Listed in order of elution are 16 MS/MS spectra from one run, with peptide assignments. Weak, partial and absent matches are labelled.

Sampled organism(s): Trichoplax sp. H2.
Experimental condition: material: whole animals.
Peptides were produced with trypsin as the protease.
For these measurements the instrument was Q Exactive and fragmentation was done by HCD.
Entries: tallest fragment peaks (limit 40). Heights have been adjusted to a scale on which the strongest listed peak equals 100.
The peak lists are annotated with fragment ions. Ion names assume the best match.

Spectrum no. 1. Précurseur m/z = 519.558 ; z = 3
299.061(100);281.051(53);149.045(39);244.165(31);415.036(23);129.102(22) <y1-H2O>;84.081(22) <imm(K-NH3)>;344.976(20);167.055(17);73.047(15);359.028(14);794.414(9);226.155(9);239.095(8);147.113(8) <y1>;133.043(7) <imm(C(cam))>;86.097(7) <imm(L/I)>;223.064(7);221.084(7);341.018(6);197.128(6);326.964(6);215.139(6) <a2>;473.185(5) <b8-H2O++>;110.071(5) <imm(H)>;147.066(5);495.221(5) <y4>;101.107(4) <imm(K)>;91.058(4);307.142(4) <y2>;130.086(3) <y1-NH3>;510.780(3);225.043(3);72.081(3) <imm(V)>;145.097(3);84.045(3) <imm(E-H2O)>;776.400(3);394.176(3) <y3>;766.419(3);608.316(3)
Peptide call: ELC(+57.02)GHHNDVTSC(+57.02)K
ID confidence: fairly high

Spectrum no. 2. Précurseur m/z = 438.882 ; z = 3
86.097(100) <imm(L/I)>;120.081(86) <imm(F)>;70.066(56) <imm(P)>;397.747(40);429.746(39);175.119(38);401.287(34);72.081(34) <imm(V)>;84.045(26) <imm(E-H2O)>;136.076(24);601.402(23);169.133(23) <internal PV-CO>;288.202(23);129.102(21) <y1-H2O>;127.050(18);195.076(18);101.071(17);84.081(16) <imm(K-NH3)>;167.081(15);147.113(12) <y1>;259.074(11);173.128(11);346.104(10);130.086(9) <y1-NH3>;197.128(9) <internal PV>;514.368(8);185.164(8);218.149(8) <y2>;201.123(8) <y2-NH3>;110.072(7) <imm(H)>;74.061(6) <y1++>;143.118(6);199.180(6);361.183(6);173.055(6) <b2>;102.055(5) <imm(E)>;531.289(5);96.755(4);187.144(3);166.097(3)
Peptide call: GDFPVSIEHDAK
ID confidence: medium

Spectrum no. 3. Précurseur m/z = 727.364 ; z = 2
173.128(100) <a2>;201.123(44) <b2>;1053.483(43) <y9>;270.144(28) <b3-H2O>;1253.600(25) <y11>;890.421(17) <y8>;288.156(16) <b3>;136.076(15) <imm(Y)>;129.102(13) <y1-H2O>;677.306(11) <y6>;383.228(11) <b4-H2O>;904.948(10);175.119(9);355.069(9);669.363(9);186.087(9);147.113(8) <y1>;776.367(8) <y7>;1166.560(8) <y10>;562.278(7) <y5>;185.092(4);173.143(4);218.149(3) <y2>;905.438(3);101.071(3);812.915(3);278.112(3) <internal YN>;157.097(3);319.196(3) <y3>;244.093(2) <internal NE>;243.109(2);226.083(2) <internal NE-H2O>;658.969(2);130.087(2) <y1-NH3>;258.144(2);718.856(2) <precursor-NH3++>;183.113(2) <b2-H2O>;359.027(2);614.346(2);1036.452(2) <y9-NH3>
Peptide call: TVSIYNVDNETAK
ID confidence: high

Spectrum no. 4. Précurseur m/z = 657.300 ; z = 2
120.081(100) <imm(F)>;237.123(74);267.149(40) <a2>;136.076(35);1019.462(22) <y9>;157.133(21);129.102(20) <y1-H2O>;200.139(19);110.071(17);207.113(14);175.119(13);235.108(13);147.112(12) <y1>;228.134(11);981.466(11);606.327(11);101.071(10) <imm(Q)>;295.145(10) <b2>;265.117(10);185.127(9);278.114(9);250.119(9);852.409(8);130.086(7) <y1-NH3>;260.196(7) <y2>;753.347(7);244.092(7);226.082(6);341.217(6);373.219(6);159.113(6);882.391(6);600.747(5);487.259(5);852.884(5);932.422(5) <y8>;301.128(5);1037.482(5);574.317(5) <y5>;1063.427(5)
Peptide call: FFSNDEAQDLK
ID confidence: fairly high

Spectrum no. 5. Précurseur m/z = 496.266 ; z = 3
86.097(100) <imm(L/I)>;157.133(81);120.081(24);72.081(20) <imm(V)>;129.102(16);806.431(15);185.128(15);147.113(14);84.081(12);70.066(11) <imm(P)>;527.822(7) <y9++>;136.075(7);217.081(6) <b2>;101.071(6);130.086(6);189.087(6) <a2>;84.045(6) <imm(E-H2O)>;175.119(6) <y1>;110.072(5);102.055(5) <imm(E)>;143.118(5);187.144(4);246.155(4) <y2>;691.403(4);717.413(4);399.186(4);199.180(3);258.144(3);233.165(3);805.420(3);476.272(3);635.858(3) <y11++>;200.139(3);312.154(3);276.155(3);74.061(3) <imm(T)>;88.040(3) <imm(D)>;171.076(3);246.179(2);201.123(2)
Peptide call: SETDTRIPLVEAR
ID confidence: fairly high

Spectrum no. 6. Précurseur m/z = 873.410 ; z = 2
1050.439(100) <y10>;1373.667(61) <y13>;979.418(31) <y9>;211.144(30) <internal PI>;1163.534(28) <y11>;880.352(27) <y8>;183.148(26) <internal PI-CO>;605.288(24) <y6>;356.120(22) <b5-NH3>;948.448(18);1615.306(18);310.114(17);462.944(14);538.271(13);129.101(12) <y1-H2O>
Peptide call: GSGGNPIIAVC(+57.02)DGGESQK
ID confidence: fairly high

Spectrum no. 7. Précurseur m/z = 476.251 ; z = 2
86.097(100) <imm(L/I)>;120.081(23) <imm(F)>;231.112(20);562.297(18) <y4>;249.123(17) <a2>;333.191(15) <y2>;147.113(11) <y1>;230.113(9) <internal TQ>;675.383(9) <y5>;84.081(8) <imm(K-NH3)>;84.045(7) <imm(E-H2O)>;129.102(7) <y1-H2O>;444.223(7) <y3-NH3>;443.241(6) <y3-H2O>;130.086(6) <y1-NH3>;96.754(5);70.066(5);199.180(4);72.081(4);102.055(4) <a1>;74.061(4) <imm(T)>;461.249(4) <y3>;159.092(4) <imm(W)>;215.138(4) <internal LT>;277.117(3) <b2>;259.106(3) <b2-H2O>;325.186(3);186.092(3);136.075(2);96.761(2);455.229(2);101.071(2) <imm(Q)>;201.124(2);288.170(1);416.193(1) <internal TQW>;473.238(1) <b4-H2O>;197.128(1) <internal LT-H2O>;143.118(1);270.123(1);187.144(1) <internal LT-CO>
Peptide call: EFLTQWK
ID confidence: high

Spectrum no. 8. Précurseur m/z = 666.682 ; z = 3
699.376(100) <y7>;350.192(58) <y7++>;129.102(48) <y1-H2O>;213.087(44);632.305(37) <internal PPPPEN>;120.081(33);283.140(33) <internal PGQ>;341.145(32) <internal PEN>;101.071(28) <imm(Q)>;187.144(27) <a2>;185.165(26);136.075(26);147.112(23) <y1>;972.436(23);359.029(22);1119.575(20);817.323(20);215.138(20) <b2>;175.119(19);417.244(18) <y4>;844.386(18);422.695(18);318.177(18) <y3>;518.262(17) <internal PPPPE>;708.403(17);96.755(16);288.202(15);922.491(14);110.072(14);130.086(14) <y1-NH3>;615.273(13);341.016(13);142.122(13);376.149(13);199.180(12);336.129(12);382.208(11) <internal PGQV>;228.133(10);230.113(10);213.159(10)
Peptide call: ITPPPPENPDQLPGQVGNK
ID confidence: fairly high

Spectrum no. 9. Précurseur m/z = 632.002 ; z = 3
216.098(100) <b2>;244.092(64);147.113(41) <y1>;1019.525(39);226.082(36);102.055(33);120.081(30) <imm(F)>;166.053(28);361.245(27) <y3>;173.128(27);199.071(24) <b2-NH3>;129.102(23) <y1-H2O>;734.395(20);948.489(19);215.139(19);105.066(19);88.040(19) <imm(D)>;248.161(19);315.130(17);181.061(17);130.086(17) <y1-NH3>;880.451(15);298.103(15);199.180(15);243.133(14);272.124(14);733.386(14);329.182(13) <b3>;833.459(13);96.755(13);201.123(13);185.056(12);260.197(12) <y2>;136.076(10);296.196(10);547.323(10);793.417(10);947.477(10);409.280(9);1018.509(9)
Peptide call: SQIFSTVSDNQQVVTIK
ID confidence: fairly high

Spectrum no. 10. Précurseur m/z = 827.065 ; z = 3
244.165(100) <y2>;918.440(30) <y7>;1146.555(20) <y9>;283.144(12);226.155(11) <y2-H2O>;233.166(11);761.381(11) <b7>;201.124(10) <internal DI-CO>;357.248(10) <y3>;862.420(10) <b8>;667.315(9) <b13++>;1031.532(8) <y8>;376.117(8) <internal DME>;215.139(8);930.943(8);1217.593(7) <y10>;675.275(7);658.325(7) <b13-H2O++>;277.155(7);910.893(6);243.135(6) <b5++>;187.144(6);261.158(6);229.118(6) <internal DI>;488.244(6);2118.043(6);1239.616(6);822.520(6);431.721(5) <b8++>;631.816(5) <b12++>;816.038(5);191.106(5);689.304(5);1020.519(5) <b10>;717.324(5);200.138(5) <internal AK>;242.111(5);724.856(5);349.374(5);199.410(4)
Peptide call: SAKPTFETGTQNADIDMEWIPK
ID confidence: fairly high

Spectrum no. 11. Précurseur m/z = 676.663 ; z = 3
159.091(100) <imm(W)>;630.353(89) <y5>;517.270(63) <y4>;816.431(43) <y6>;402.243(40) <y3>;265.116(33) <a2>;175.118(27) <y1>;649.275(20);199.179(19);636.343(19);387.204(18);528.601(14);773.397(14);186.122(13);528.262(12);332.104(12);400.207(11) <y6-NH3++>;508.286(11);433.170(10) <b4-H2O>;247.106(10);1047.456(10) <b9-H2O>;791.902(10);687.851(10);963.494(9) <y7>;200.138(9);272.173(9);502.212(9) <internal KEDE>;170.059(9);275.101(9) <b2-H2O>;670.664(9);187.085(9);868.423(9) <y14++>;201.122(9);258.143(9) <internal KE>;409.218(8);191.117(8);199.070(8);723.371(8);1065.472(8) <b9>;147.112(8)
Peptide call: EYGTIKEDEFWIDNIR
ID confidence: fairly high

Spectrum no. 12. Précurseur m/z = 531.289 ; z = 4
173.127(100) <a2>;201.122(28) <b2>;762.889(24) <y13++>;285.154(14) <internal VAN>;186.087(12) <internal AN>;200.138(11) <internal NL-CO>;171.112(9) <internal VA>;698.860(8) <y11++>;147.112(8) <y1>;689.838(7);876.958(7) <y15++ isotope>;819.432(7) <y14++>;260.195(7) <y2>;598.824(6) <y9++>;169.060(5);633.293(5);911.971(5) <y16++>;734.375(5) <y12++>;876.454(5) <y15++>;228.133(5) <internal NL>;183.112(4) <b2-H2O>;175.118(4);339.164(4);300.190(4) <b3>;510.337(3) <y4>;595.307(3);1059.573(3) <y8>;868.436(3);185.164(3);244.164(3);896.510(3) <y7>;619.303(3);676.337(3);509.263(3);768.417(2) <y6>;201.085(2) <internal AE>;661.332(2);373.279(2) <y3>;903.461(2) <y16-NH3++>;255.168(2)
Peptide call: SLVANLGAAEHYKEEHLLK
ID confidence: high

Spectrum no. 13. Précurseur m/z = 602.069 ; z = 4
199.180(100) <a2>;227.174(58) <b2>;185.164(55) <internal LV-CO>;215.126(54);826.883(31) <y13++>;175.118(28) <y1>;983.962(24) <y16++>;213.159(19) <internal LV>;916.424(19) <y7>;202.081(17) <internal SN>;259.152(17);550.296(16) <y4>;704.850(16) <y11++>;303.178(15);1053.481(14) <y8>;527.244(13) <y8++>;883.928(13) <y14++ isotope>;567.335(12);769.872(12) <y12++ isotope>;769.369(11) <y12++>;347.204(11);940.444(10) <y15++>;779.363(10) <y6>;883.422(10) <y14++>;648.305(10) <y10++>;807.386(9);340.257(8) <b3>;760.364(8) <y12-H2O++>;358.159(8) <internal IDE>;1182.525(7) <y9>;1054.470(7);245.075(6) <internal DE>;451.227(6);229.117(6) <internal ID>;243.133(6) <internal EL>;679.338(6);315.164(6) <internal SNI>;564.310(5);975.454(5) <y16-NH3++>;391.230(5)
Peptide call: LLLVSNIDELLEHHNDFLDR
ID confidence: high

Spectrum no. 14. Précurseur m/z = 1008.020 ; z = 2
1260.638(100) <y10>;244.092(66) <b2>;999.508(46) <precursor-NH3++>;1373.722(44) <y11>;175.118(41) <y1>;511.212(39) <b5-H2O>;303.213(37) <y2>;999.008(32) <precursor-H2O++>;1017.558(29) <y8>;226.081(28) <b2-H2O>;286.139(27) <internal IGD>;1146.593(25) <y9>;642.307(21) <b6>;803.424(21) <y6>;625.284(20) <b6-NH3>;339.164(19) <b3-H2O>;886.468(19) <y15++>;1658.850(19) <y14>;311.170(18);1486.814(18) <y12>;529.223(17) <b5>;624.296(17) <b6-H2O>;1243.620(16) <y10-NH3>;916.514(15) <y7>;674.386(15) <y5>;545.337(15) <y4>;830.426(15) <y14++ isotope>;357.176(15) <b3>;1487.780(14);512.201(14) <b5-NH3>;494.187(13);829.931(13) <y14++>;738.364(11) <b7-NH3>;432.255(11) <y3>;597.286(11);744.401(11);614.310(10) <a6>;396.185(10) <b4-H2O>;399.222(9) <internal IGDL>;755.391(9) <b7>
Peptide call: ENIGDLINETLEELEKR
ID confidence: high

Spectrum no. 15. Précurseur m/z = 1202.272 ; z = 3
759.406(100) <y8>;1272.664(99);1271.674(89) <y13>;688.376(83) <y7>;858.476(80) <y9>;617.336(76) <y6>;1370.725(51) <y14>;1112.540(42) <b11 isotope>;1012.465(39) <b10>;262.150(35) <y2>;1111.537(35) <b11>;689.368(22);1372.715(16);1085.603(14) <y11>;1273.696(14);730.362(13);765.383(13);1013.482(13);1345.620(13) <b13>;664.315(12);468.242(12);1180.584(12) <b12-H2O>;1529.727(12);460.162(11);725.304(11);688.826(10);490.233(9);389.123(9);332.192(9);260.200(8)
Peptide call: IGLPEDC(+57.02)GAVVSFLASDDAAFVVGENIVAAGGQLSR
ID confidence: fairly high

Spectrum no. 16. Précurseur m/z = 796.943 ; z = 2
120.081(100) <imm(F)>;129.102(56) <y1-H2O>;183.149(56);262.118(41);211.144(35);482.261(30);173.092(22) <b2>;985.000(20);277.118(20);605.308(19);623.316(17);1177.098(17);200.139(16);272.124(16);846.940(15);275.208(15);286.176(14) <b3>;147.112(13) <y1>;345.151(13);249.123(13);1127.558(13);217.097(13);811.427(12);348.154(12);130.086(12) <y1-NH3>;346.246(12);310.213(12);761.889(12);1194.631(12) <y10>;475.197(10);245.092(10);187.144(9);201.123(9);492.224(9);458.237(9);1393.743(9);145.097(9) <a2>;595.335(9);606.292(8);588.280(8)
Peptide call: TALLDFLETLIESK
ID confidence: fairly high